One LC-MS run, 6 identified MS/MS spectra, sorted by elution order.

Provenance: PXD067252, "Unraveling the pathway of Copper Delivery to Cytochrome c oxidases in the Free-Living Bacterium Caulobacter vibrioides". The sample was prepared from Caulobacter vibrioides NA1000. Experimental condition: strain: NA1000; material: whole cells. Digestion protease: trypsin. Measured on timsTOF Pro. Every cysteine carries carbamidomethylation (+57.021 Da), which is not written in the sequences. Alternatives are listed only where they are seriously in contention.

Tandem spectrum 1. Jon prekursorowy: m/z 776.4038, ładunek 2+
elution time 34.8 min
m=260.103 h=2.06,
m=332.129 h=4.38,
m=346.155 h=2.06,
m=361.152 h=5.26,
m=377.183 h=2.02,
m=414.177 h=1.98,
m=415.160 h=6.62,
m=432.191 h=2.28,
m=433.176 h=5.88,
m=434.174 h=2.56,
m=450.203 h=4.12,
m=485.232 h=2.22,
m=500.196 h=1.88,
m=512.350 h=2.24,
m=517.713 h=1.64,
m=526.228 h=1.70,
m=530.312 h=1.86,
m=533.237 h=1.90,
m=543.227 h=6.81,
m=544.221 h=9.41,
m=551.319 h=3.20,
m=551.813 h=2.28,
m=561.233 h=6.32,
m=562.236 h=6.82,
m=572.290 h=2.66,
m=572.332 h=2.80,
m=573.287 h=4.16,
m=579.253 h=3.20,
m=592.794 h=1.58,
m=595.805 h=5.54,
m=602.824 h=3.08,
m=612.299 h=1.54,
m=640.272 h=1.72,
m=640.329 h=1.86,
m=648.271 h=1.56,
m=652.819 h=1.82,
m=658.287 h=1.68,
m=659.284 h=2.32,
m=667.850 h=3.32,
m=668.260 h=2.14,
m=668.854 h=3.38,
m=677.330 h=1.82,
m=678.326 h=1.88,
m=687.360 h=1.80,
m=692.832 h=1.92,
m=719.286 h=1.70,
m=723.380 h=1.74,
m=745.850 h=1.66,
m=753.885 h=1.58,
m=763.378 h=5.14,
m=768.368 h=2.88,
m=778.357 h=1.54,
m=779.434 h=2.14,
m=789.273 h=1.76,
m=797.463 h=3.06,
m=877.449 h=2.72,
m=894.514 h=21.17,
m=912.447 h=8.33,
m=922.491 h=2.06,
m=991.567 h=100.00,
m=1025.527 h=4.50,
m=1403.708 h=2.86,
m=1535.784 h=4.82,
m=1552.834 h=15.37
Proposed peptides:
1. AEMTQPPGPLNGLAR (very likely)
Modified residues: none
Chemical formula: C66H110N20O21S
Error: +3.6 ppm
Intensity explained: 52%
Neutral mass: 1550.793 Da
Identified fragments:
m=260.103 h=2.06 [n/a],
m=332.129 h=4.38 [b3],
m=346.155 h=2.06 [n/a],
m=361.152 h=5.26 [internal-MTQ],
m=377.183 h=2.02 [n/a],
m=414.177 h=1.98 [n/a],
m=415.160 h=6.62 [b4-H2O],
m=432.191 h=2.28 [n/a],
m=433.176 h=5.88 [b4],
m=434.174 h=2.56 [n/a],
m=450.203 h=4.12 [n/a],
m=485.232 h=2.22 [n/a],
m=500.196 h=1.88 [n/a],
m=512.350 h=2.24 [n/a],
m=517.713 h=1.64 [n/a],
m=526.228 h=1.70 [n/a],
m=530.312 h=1.86 [n/a],
m=533.237 h=1.90 [a5],
m=543.227 h=6.81 [b5-H2O],
m=544.221 h=9.41 [n/a],
m=551.319 h=3.20 [n/a],
m=551.813 h=2.28 [n/a],
m=561.233 h=6.32 [b5],
m=562.236 h=6.82 [n/a],
m=572.290 h=2.66 [n/a],
m=572.332 h=2.80 [n/a],
m=573.287 h=4.16 [n/a],
m=579.253 h=3.20 [n/a],
m=592.794 h=1.58 [n/a],
m=595.805 h=5.54 [n/a],
m=602.824 h=3.08 [n/a],
m=612.299 h=1.54 [n/a],
m=640.272 h=1.72 [b6-H2O],
m=640.329 h=1.86 [n/a],
m=648.271 h=1.56 [n/a],
m=652.819 h=1.82 [n/a],
m=658.287 h=1.68 [b6],
m=659.284 h=2.32 [n/a],
m=667.850 h=3.32 [y13-NH3(2+)],
m=668.260 h=2.14 [n/a],
m=668.854 h=3.38 [n/a],
m=677.330 h=1.82 [n/a],
m=678.326 h=1.88 [n/a],
m=687.360 h=1.80 [n/a],
m=692.832 h=1.92 [n/a],
m=719.286 h=1.70 [n/a],
m=723.380 h=1.74 [n/a],
m=745.850 h=1.66 [n/a],
m=753.885 h=1.58 [n/a],
m=763.378 h=5.14 [n/a],
m=768.368 h=2.88 [n/a],
m=778.357 h=1.54 [n/a],
m=779.434 h=2.14 [n/a],
m=789.273 h=1.76 [n/a],
m=797.463 h=3.06 [y8],
m=877.449 h=2.72 [n/a],
m=894.514 h=21.17 [y9],
m=912.447 h=8.33 [n/a],
m=922.491 h=2.06 [n/a],
m=991.567 h=100.00 [y10],
m=1025.527 h=4.50 [n/a],
m=1403.708 h=2.86 [n/a],
m=1535.784 h=4.82 [n/a],
m=1552.834 h=15.37 [n/a]

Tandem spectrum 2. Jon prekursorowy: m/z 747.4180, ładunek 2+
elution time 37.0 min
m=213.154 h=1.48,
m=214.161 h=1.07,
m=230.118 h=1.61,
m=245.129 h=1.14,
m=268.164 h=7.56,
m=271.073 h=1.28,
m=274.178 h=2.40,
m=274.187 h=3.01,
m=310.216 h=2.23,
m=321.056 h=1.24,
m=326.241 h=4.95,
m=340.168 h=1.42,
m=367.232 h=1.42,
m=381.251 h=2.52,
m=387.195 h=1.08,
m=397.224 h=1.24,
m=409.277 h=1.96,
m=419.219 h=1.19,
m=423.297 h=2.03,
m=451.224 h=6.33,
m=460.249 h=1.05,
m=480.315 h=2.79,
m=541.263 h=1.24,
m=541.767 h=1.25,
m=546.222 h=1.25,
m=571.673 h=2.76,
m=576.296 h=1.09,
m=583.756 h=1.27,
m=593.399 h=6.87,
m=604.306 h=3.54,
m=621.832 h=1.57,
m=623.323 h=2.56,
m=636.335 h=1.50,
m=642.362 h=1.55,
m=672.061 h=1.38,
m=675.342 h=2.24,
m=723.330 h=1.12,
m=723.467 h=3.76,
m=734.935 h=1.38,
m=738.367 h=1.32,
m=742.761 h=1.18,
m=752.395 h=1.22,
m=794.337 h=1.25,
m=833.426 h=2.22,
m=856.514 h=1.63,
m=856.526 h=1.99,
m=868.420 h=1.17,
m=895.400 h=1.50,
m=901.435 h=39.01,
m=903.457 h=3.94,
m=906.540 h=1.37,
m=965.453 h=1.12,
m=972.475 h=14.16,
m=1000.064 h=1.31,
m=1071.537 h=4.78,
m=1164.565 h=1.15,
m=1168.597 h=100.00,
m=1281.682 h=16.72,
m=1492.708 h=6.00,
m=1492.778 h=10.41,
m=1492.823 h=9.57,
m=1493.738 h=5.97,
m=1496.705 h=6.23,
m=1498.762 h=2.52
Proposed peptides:
1. VLLPVAPEAASGDVR (near certain)
Modified residues: none
Chemical formula: C66H112N18O21
Error: -2.3 ppm
Intensity explained: 66%
Neutral mass: 1492.821 Da
Identified fragments:
m=213.154 h=1.48 [n/a],
m=214.161 h=1.07 [n/a],
m=230.118 h=1.61 [n/a],
m=245.129 h=1.14 [n/a],
m=268.164 h=7.56 [internal-PVA],
m=271.073 h=1.28 [n/a],
m=274.178 h=2.40 [n/a],
m=274.187 h=3.01 [y2],
m=310.216 h=2.23 [n/a],
m=321.056 h=1.24 [n/a],
m=326.241 h=4.95 [b3],
m=340.168 h=1.42 [n/a],
m=367.232 h=1.42 [n/a],
m=381.251 h=2.52 [internal-LPVA],
m=387.195 h=1.08 [n/a],
m=397.224 h=1.24 [n/a],
m=409.277 h=1.96 [n/a],
m=419.219 h=1.19 [n/a],
m=423.297 h=2.03 [b4],
m=451.224 h=6.33 [y9(2+)],
m=460.249 h=1.05 [n/a],
m=480.315 h=2.79 [n/a],
m=541.263 h=1.24 [n/a],
m=541.767 h=1.25 [n/a],
m=546.222 h=1.25 [n/a],
m=571.673 h=2.76 [n/a],
m=576.296 h=1.09 [y12-NH3(2+)],
m=583.756 h=1.27 [n/a],
m=593.399 h=6.87 [b6],
m=604.306 h=3.54 [y6],
m=621.832 h=1.57 [n/a],
m=623.323 h=2.56 [n/a],
m=636.335 h=1.50 [n/a],
m=642.362 h=1.55 [n/a],
m=672.061 h=1.38 [n/a],
m=675.342 h=2.24 [y7],
m=723.330 h=1.12 [n/a],
m=723.467 h=3.76 [n/a],
m=734.935 h=1.38 [n/a],
m=738.367 h=1.32 [n/a],
m=742.761 h=1.18 [n/a],
m=752.395 h=1.22 [n/a],
m=794.337 h=1.25 [n/a],
m=833.426 h=2.22 [n/a],
m=856.514 h=1.63 [n/a],
m=856.526 h=1.99 [n/a],
m=868.420 h=1.17 [n/a],
m=895.400 h=1.50 [n/a],
m=901.435 h=39.01 [y9],
m=903.457 h=3.94 [n/a],
m=906.540 h=1.37 [n/a],
m=965.453 h=1.12 [n/a],
m=972.475 h=14.16 [y10],
m=1000.064 h=1.31 [n/a],
m=1071.537 h=4.78 [y11],
m=1164.565 h=1.15 [n/a],
m=1168.597 h=100.00 [y12],
m=1281.682 h=16.72 [y13],
m=1492.708 h=6.00 [n/a],
m=1492.778 h=10.41 [n/a],
m=1492.823 h=9.57 [n/a],
m=1493.738 h=5.97 [n/a],
m=1496.705 h=6.23 [n/a],
m=1498.762 h=2.52 [n/a]

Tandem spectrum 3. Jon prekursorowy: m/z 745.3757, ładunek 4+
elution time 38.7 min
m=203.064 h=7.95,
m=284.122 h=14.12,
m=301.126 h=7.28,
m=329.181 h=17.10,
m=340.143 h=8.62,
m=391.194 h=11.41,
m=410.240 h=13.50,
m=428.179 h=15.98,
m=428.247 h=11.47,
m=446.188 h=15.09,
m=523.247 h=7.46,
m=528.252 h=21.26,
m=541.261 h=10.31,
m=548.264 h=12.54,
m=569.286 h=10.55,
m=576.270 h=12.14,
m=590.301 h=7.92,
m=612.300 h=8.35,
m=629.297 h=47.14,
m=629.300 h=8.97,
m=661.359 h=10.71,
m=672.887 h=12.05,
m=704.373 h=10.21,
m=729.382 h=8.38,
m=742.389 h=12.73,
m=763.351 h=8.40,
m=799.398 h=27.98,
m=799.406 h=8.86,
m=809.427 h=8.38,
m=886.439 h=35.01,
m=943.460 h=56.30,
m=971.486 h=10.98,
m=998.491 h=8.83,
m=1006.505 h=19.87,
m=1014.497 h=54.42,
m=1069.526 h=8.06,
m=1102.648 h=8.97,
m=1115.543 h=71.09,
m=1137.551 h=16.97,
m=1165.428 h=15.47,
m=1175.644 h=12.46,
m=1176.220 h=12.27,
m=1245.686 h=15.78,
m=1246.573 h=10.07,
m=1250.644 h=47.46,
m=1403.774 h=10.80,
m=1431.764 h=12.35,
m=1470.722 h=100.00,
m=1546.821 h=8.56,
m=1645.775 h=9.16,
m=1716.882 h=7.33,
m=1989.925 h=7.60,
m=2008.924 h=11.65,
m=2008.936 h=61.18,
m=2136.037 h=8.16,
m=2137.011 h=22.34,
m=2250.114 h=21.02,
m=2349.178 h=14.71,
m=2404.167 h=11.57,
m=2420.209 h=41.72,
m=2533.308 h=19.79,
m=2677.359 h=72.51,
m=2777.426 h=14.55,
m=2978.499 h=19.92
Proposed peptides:
1. DSVGSLAVIKPHEVNWMTAGSGITHSER (near certain)
Modified residues: none
Chemical formula: C128H204N38O42S
Error: +0.7 ppm
Intensity explained: 49%
Neutral mass: 2977.474 Da
Identified fragments:
m=203.064 h=7.95 [b2],
m=284.122 h=14.12 [b3-H2O],
m=301.126 h=7.28 [n/a],
m=329.181 h=17.10 [internal-GSLA],
m=340.143 h=8.62 [n/a],
m=391.194 h=11.41 [y3],
m=410.240 h=13.50 [n/a],
m=428.179 h=15.98 [b5-H2O],
m=428.247 h=11.47 [n/a],
m=446.188 h=15.09 [b5],
m=523.247 h=7.46 [n/a],
m=528.252 h=21.26 [y4],
m=541.261 h=10.31 [b6-H2O],
m=548.264 h=12.54 [n/a],
m=569.286 h=10.55 [n/a],
m=576.270 h=12.14 [n/a],
m=590.301 h=7.92 [n/a],
m=612.300 h=8.35 [b7-H2O],
m=629.297 h=47.14 [n/a],
m=629.300 h=8.97 [y5],
m=661.359 h=10.71 [n/a],
m=672.887 h=12.05 [n/a],
m=704.373 h=10.21 [n/a],
m=729.382 h=8.38 [b8],
m=742.389 h=12.73 [y6],
m=763.351 h=8.40 [internal-PHEVNW],
m=799.398 h=27.98 [n/a],
m=799.406 h=8.86 [y7],
m=809.427 h=8.38 [n/a],
m=886.439 h=35.01 [y8],
m=943.460 h=56.30 [y9],
m=971.486 h=10.98 [n/a],
m=998.491 h=8.83 [n/a],
m=1006.505 h=19.87 [n/a],
m=1014.497 h=54.42 [y10],
m=1069.526 h=8.06 [n/a],
m=1102.648 h=8.97 [n/a],
m=1115.543 h=71.09 [y11],
m=1137.551 h=16.97 [n/a],
m=1165.428 h=15.47 [n/a],
m=1175.644 h=12.46 [n/a],
m=1176.220 h=12.27 [n/a],
m=1245.686 h=15.78 [n/a],
m=1246.573 h=10.07 [y12],
m=1250.644 h=47.46 [n/a],
m=1403.774 h=10.80 [n/a],
m=1431.764 h=12.35 [n/a],
m=1470.722 h=100.00 [n/a],
m=1546.821 h=8.56 [b15],
m=1645.775 h=9.16 [y15],
m=1716.882 h=7.33 [n/a],
m=1989.925 h=7.60 [n/a],
m=2008.924 h=11.65 [y18],
m=2008.936 h=61.18 [n/a],
m=2136.037 h=8.16 [n/a],
m=2137.011 h=22.34 [y19],
m=2250.114 h=21.02 [y20],
m=2349.178 h=14.71 [y21],
m=2404.167 h=11.57 [n/a],
m=2420.209 h=41.72 [y22],
m=2533.308 h=19.79 [y23],
m=2677.359 h=72.51 [y25],
m=2777.426 h=14.55 [n/a],
m=2978.499 h=19.92 [n/a]

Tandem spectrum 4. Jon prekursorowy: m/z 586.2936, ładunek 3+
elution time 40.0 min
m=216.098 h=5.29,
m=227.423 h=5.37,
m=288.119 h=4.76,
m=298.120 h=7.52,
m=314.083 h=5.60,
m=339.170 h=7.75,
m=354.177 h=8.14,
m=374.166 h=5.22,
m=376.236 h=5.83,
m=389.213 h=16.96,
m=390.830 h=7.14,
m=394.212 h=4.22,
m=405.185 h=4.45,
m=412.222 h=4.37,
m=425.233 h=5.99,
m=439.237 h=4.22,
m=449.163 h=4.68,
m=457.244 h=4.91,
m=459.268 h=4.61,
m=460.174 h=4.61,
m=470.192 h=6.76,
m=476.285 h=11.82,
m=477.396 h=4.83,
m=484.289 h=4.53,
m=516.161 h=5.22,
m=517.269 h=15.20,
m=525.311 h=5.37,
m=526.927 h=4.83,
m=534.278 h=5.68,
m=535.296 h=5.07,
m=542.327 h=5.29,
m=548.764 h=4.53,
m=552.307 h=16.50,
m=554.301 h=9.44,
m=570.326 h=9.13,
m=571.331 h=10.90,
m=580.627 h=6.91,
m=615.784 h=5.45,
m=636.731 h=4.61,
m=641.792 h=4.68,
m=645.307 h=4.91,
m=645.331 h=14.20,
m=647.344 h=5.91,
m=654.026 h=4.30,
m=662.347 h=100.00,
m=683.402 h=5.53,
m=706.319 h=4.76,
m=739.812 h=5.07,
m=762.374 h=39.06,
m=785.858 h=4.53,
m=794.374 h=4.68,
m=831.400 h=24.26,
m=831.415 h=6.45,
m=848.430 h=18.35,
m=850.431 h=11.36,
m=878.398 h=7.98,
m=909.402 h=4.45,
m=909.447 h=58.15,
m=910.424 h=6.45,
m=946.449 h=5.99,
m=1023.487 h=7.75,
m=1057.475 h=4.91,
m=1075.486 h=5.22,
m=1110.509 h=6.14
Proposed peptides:
1. KGANLYDFWGETISR (very likely)
Modified residues: none
Chemical formula: C80H117N21O24
Error: +0.5 ppm
Intensity explained: 48%
Neutral mass: 1755.859 Da
Identified fragments:
m=216.098 h=5.29 [n/a],
m=227.423 h=5.37 [n/a],
m=288.119 h=4.76 [internal-GET],
m=298.120 h=7.52 [n/a],
m=314.083 h=5.60 [n/a],
m=339.170 h=7.75 [n/a],
m=354.177 h=8.14 [b4-NH3],
m=374.166 h=5.22 [n/a],
m=376.236 h=5.83 [n/a],
m=389.213 h=16.96 [n/a],
m=390.830 h=7.14 [n/a],
m=394.212 h=4.22 [n/a],
m=405.185 h=4.45 [n/a],
m=412.222 h=4.37 [n/a],
m=425.233 h=5.99 [n/a],
m=439.237 h=4.22 [n/a],
m=449.163 h=4.68 [n/a],
m=457.244 h=4.91 [n/a],
m=459.268 h=4.61 [n/a],
m=460.174 h=4.61 [n/a],
m=470.192 h=6.76 [n/a],
m=476.285 h=11.82 [y4],
m=477.396 h=4.83 [n/a],
m=484.289 h=4.53 [b5],
m=516.161 h=5.22 [n/a],
m=517.269 h=15.20 [n/a],
m=525.311 h=5.37 [n/a],
m=526.927 h=4.83 [n/a],
m=534.278 h=5.68 [n/a],
m=535.296 h=5.07 [n/a],
m=542.327 h=5.29 [n/a],
m=548.764 h=4.53 [n/a],
m=552.307 h=16.50 [n/a],
m=554.301 h=9.44 [n/a],
m=570.326 h=9.13 [n/a],
m=571.331 h=10.90 [n/a],
m=580.627 h=6.91 [p-NH3(3+)],
m=615.784 h=5.45 [n/a],
m=636.731 h=4.61 [n/a],
m=641.792 h=4.68 [n/a],
m=645.307 h=4.91 [n/a],
m=645.331 h=14.20 [y6-NH3],
m=647.344 h=5.91 [b6],
m=654.026 h=4.30 [n/a],
m=662.347 h=100.00 [y6],
m=683.402 h=5.53 [n/a],
m=706.319 h=4.76 [n/a],
m=739.812 h=5.07 [n/a],
m=762.374 h=39.06 [b7],
m=785.858 h=4.53 [n/a],
m=794.374 h=4.68 [n/a],
m=831.400 h=24.26 [y7-NH3],
m=831.415 h=6.45 [n/a],
m=848.430 h=18.35 [y7],
m=850.431 h=11.36 [n/a],
m=878.398 h=7.98 [n/a],
m=909.402 h=4.45 [n/a],
m=909.447 h=58.15 [b8],
m=910.424 h=6.45 [n/a],
m=946.449 h=5.99 [n/a],
m=1023.487 h=7.75 [n/a],
m=1057.475 h=4.91 [n/a],
m=1075.486 h=5.22 [n/a],
m=1110.509 h=6.14 [y9]

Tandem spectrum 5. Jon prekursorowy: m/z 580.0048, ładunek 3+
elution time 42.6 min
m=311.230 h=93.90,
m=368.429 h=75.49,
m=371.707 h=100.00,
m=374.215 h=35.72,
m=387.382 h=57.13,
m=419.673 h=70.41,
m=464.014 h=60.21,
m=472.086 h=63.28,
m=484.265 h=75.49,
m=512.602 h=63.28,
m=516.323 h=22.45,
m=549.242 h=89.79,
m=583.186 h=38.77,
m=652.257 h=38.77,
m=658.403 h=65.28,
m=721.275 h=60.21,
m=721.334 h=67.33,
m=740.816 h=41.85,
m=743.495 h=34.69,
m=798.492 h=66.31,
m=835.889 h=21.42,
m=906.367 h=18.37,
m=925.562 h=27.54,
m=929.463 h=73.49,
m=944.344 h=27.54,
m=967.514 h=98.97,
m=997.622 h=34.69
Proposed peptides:
1. RIAFLGLPGAPEVELR (very likely)
Modified residues: none
Chemical formula: C80H132N22O21
Error: -0.7 ppm
Intensity explained: 26%
Neutral mass: 1736.993 Da
Identified fragments:
m=311.230 h=93.90 [n/a],
m=368.429 h=75.49 [n/a],
m=371.707 h=100.00 [y6(2+)],
m=374.215 h=35.72 [n/a],
m=387.382 h=57.13 [n/a],
m=419.673 h=70.41 [n/a],
m=464.014 h=60.21 [n/a],
m=472.086 h=63.28 [n/a],
m=484.265 h=75.49 [y9(2+)],
m=512.602 h=63.28 [n/a],
m=516.323 h=22.45 [y4],
m=549.242 h=89.79 [n/a],
m=583.186 h=38.77 [n/a],
m=652.257 h=38.77 [n/a],
m=658.403 h=65.28 [b6],
m=721.275 h=60.21 [n/a],
m=721.334 h=67.33 [n/a],
m=740.816 h=41.85 [n/a],
m=743.495 h=34.69 [n/a],
m=798.492 h=66.31 [n/a],
m=835.889 h=21.42 [n/a],
m=906.367 h=18.37 [n/a],
m=925.562 h=27.54 [b9],
m=929.463 h=73.49 [n/a],
m=944.344 h=27.54 [n/a],
m=967.514 h=98.97 [y9],
m=997.622 h=34.69 [n/a]

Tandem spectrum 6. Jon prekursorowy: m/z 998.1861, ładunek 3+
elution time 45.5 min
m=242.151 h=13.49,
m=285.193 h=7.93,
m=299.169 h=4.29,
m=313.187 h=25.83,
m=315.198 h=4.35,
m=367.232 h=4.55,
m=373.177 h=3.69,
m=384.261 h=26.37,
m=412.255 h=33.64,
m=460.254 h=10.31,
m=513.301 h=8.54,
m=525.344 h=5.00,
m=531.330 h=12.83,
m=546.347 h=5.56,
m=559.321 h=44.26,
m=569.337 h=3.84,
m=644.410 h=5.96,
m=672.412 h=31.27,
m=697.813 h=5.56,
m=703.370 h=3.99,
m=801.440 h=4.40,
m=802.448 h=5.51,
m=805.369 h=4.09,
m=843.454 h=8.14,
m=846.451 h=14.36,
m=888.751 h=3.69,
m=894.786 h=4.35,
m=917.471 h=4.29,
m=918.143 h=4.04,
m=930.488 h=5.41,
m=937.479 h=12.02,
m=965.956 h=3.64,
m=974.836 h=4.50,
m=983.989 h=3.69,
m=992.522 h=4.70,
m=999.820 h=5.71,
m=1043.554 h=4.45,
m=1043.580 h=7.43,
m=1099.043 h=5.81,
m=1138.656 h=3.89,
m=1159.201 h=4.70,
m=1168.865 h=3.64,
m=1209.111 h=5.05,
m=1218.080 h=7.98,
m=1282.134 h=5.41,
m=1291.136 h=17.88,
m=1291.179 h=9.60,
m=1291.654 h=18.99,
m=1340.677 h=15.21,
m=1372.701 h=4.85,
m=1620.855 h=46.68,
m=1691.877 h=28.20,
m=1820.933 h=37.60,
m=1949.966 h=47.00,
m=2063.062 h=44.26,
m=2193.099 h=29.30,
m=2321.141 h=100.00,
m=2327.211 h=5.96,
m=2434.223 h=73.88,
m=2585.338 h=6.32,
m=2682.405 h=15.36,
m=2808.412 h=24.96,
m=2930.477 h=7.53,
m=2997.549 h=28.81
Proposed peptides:
1. ALGAVFIEELEEAPDDRPVVFSAHGVPK (very likely)
Modified residues: none
Chemical formula: C136H210N34O42
Error: +0.8 ppm
Intensity explained: 71%
Neutral mass: 2991.536 Da
Identified fragments:
m=242.151 h=13.49 [b3],
m=285.193 h=7.93 [a4],
m=299.169 h=4.29 [n/a],
m=313.187 h=25.83 [b4],
m=315.198 h=4.35 [n/a],
m=367.232 h=4.55 [n/a],
m=373.177 h=3.69 [n/a],
m=384.261 h=26.37 [a5],
m=412.255 h=33.64 [b5],
m=460.254 h=10.31 [n/a],
m=513.301 h=8.54 [n/a],
m=525.344 h=5.00 [n/a],
m=531.330 h=12.83 [a6],
m=546.347 h=5.56 [n/a],
m=559.321 h=44.26 [b6],
m=569.337 h=3.84 [n/a],
m=644.410 h=5.96 [a7],
m=672.412 h=31.27 [b7],
m=697.813 h=5.56 [n/a],
m=703.370 h=3.99 [n/a],
m=801.440 h=4.40 [b8],
m=802.448 h=5.51 [n/a],
m=805.369 h=4.09 [n/a],
m=843.454 h=8.14 [n/a],
m=846.451 h=14.36 [y16(2+)],
m=888.751 h=3.69 [n/a],
m=894.786 h=4.35 [n/a],
m=917.471 h=4.29 [n/a],
m=918.143 h=4.04 [n/a],
m=930.488 h=5.41 [b9],
m=937.479 h=12.02 [n/a],
m=965.956 h=3.64 [n/a],
m=974.836 h=4.50 [n/a],
m=983.989 h=3.69 [n/a],
m=992.522 h=4.70 [p-NH3(3+)],
m=999.820 h=5.71 [n/a],
m=1043.554 h=4.45 [n/a],
m=1043.580 h=7.43 [b10],
m=1099.043 h=5.81 [n/a],
m=1138.656 h=3.89 [n/a],
m=1159.201 h=4.70 [n/a],
m=1168.865 h=3.64 [n/a],
m=1209.111 h=5.05 [y22-NH3(2+)],
m=1218.080 h=7.98 [n/a],
m=1282.134 h=5.41 [y23-H2O(2+)],
m=1291.136 h=17.88 [y23(2+)],
m=1291.179 h=9.60 [n/a],
m=1291.654 h=18.99 [n/a],
m=1340.677 h=15.21 [y24(2+)],
m=1372.701 h=4.85 [b13],
m=1620.855 h=46.68 [y15],
m=1691.877 h=28.20 [y16],
m=1820.933 h=37.60 [y17],
m=1949.966 h=47.00 [y18],
m=2063.062 h=44.26 [y19],
m=2193.099 h=29.30 [n/a],
m=2321.141 h=100.00 [y21],
m=2327.211 h=5.96 [n/a],
m=2434.223 h=73.88 [y22],
m=2585.338 h=6.32 [n/a],
m=2682.405 h=15.36 [n/a],
m=2808.412 h=24.96 [y26],
m=2930.477 h=7.53 [n/a],
m=2997.549 h=28.81 [n/a]